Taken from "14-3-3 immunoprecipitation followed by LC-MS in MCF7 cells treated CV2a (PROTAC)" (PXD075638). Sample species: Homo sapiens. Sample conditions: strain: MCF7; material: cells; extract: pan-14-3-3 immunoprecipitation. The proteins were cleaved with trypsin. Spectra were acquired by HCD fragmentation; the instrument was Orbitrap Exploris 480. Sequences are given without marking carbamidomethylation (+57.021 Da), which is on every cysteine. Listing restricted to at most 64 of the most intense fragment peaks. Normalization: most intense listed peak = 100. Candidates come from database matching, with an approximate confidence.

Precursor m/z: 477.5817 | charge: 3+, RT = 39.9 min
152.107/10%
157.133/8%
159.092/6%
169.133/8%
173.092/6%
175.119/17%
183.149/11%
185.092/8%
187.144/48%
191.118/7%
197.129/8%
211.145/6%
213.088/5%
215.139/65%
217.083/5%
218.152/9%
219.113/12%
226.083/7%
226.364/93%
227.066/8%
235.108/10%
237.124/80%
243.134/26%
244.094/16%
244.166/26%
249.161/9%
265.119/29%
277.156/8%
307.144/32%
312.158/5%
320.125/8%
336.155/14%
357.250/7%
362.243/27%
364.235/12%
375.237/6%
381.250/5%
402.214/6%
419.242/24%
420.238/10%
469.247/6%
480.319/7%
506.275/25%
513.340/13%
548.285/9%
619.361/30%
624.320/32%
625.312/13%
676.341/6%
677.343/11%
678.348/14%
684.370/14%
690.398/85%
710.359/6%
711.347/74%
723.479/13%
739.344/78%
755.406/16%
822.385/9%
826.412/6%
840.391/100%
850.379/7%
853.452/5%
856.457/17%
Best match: DQFALTASEAHLK 90%
Theoretical neutral mass: 1429.7201 Da
Error: +2.2 ppm
Backbone bonds with an ion: 4 of 12
Protein: FERM domain-containing protein 6 (FRMD6, Q96NE9)
Organism: Homo sapiens
Annotation: y8 856.457, b2 244.094, y7 755.406, y6 684.370, b2-NH3 227.066, b2-H2O 226.083